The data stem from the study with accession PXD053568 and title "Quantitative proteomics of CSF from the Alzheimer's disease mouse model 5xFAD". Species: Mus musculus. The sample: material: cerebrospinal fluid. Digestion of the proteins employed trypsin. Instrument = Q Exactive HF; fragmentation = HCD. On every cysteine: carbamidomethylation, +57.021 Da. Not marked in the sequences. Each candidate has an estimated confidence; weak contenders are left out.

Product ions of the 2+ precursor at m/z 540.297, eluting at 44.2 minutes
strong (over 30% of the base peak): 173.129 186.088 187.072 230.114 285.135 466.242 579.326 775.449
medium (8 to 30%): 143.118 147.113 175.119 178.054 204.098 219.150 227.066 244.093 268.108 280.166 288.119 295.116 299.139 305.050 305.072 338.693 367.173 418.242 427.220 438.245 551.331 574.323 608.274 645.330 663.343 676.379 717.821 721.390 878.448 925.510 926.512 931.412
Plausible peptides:
1) AGTHVLPVTQG, almost certain
Modified residues: none | Formula: C47H78N14O15 | Bond coverage: 7 of 10 | Organism: Mus musculus | Neutral mass: 1078.579 Da | Termini: one end was not made by the enzyme
Matched peaks: y2-H2O = 186.088, y2-NH3 = 187.072, y2 = 204.098, b3 = 230.114, y3-NH3 = 288.119, b7²⁺ = 338.693, b4 = 367.173, a5 = 438.245, b5 = 466.242, a6 = 551.331, b6 = 579.326, b7 = 676.379, b8 = 775.449